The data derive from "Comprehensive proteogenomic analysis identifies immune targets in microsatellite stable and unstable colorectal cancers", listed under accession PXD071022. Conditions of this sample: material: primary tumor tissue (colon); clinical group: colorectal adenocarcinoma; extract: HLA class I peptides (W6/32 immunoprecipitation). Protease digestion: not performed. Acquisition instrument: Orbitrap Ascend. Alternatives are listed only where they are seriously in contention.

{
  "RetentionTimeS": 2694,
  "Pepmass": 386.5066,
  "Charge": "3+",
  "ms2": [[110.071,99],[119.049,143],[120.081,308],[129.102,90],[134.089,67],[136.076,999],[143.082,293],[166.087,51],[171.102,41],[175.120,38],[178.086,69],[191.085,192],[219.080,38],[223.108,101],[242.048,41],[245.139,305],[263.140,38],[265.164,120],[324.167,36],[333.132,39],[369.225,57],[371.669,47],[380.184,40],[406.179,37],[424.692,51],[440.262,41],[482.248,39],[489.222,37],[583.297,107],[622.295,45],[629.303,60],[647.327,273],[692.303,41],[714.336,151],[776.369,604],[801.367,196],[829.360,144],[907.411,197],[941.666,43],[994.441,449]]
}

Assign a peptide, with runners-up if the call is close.
YSMESRTHF (prob. 99%)

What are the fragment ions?
110.071: Imm-H
120.081: Imm-F
136.076: Imm-Y
166.087: y1
191.085: int(SM-CO)
219.080: int(SM)
223.108: a2
324.167: y5++
482.248: int(SRTH)
647.327: y5
776.369: y6
907.411: y7
994.441: y8

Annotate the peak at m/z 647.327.
It is y5 at m/z 647.327: the last 5 residues (SRTHF), charge 1+.